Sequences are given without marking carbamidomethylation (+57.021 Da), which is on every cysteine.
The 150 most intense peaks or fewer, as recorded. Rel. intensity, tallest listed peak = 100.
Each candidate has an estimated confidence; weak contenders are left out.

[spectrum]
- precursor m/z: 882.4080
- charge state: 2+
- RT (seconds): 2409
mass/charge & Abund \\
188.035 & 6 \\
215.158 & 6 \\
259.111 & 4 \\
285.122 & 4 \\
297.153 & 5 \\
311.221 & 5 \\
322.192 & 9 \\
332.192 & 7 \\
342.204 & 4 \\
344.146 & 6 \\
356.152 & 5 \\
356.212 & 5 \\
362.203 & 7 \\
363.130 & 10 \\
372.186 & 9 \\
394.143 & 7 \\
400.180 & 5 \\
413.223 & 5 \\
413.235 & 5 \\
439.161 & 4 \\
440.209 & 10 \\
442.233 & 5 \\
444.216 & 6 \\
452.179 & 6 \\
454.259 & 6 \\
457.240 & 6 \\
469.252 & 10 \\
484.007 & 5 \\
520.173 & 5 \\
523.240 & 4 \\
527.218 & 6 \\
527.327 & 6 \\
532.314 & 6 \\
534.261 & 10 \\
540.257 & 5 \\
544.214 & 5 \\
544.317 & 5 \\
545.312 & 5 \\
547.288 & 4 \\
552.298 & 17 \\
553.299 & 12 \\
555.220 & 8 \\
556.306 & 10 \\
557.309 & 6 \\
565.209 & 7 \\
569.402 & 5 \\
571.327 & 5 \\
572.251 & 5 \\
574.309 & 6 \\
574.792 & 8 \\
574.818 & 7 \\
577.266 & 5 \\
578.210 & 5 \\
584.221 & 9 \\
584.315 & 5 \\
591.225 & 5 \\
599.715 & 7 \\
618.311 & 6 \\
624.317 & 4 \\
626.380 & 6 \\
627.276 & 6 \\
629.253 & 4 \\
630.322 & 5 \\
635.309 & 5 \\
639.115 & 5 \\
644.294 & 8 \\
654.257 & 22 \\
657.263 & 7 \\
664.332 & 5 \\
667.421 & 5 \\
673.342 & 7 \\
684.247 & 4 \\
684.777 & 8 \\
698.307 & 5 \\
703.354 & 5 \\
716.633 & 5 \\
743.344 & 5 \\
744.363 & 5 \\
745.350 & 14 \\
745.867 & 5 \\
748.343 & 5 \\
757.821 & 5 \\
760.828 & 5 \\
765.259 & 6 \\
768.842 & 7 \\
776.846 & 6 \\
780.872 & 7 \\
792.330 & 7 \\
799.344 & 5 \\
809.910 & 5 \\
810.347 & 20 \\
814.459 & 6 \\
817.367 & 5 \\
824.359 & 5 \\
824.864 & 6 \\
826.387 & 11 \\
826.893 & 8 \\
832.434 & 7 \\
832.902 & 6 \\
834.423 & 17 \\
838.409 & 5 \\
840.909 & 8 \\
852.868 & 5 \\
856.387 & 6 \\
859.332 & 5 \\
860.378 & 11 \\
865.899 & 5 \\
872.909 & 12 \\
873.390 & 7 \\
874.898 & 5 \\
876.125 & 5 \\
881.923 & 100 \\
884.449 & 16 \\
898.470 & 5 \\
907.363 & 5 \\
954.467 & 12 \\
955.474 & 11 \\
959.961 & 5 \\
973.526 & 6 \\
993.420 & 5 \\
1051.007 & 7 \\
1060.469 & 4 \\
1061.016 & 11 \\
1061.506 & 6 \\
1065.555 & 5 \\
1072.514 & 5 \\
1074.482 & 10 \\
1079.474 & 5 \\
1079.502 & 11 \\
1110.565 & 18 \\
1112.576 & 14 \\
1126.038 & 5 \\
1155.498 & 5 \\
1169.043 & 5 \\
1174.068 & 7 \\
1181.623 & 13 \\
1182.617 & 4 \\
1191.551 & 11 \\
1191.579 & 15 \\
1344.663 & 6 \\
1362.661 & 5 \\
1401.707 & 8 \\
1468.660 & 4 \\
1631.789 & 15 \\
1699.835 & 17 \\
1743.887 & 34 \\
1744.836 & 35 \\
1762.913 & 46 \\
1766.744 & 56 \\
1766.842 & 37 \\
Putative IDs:
- GM[Oxidation]ASGYAGVENELFFR, high
Theoretical neutral mass: 1762.7985 Da; Precursor mass error: +1.7 ppm; Explained intensity: 11%; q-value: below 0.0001; Source protein: NAD(P) transhydrogenase subunit beta (CCNA_03412, A0A0H3CEU9); Residues: 436-451; Organism: Caulobacter vibrioides; Precursor neutral mass: 1762.801 Da; Order not shown by the fragments: G1-S4, Y6-A7, G8-V9, E10-L13, F15-R16
Fragment ions: 322.192 (y2), 363.130 (b4), 469.252 (y3), 565.209 (b6-H2O), 654.257 (b7), 664.332 (y11-NH3++), 792.330 (b9-H2O), 810.347 (b9), 873.390 (precursor-H2O++), 954.467 (y7), 955.474 (y7 isotope), 1110.565 (y9), 1344.663 (y11), 1401.707 (y12)

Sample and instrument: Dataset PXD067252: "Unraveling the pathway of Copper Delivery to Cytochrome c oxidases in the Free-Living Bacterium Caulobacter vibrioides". The biological source of the sample is Caulobacter vibrioides NA1000. Experimental condition: strain: NA1000; material: whole cells. Proteolysis: trypsin. Acquired on timsTOF Pro.